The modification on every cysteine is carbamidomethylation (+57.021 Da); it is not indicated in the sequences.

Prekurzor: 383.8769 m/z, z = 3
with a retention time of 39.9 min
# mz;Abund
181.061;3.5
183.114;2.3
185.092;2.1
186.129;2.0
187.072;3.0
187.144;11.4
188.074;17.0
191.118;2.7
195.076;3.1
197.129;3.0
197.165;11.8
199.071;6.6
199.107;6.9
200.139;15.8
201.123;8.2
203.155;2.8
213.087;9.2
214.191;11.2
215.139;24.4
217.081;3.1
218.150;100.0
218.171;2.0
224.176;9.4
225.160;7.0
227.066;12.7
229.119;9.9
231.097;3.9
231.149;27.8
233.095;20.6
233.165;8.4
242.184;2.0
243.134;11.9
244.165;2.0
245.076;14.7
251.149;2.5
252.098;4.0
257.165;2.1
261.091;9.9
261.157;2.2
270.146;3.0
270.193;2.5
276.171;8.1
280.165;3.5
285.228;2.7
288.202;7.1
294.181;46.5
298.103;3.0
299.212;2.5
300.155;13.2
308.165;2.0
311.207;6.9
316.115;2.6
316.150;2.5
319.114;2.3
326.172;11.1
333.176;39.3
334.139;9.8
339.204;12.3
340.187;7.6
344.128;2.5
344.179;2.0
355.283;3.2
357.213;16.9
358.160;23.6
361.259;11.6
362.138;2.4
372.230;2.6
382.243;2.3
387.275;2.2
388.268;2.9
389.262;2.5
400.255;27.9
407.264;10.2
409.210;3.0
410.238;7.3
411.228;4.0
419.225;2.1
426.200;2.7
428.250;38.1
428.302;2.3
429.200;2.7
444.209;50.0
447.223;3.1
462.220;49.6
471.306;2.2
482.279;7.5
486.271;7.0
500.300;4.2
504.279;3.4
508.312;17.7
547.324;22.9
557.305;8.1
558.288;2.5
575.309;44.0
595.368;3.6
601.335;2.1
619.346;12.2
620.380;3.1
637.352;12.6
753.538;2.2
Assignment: KLDAFLEDAK
How sure: 99%
Runners-up: none in contention
Molecular formula: C52H84N12O17; Calculated mass: 1148.6077 Da; Mass error: +1.0 ppm; Bonds covered: 6 of 9; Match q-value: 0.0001; Source protein: Uncharacterized protein (LMXM_18_1360, E9ARS0); Species: Leishmania mexicana; Measured neutral mass: 1148.609 Da
Ions assigned:
| m/z | ion |
|---|---|
| 218.150 | y2 |
| 444.209 | y4-H2O |
| 462.220 | y4 |
| 575.309 | precursor(2+) |
| 333.176 | y3 |
| 428.250 | b4 |
| 400.255 | a4 |
| 215.139 | int. LE-CO |
| 358.160 | int. LED |
| 357.213 | b3 |
| 200.139 | y2-H2O |
| 245.076 | int. ED |
| 300.155 | int. LDA |
| 227.066 | int. ED-H2O |
| 339.204 | b3-H2O |
| 243.134 | int. LE |
| 214.191 | a2 |
| 229.119 | int. LD |
| 334.139 | int. DAF |
| 224.176 | b2-H2O |
| 233.165 | int. FL-CO |
| 201.123 | y2-NH3 |
| 557.305 | b5-H2O |
| 340.187 | b3-NH3 |
| 410.238 | b4-H2O |
| 225.160 | b2-NH3 |
| 411.228 | b4-NH3 |
| 217.081 | int. ED-CO |
| 447.223 | int. LDAF |
| 298.103 | int. EDA-H2O |
| 187.072 | int. DA |
| 429.200 | int. LEDA |
| 316.115 | int. EDA |
| 558.288 | b5-NH3 |
| 316.150 | y3-NH3 |
| 261.157 | int. FL |
| 242.184 | b2 |

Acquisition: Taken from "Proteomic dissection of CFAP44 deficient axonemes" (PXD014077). The biological material was derived from Leishmania mexicana MHOM/GT/2001/U1103. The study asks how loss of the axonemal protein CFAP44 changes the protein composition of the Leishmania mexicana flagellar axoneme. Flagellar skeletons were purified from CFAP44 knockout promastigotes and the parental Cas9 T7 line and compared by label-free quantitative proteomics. Promastigotes extracted with 1% octylglucoside, then 1M NaCl; flagellar skeletons purified by sucrose gradient centrifugation; FASP tryptic digestion; LC-MS/MS on Q Exactive; label-free quantitation (SINQ). Sample conditions: strain: MHOM/GT/2001/U1103 Cas9 T7; material: flagellar skeletons (axonemes) of promastigotes; genotype: parental (Cas9 T7); extract: detergent- and salt-insoluble flagellar skeleton fraction. Peptides were produced with trypsin as the protease. Fragmentation was carried out by HCD, with Q Exactive as the instrument.